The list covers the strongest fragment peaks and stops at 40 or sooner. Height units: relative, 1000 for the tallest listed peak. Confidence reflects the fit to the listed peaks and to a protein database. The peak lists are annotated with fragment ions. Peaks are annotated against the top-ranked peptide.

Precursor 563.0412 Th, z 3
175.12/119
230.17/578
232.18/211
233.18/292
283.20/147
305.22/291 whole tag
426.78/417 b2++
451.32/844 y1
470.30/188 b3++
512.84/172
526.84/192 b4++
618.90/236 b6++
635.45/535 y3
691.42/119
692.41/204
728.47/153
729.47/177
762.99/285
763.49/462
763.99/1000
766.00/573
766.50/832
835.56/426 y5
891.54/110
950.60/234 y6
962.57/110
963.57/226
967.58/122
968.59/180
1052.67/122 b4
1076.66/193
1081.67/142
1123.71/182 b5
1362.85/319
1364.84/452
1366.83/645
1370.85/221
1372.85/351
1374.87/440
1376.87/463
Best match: [TMTpro]-K[TMTpro]DSLAIK[TMTpro]
Confidence in the match: secure, 99%
PTMs: a TMTpro tag on the N-terminus, a TMTpro tag on K1 and a TMTpro tag on K7
Share of listed intensity explained: 28%
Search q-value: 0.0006

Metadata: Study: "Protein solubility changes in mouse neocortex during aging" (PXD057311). Sample: Mus musculus. Sample conditions: run type: fraction series; material: neocortex; fraction: basic pH fraction 20. Protein cleavage by trypsin. Precursors were fragmented using HCD; instrument: Orbitrap Exploris 480.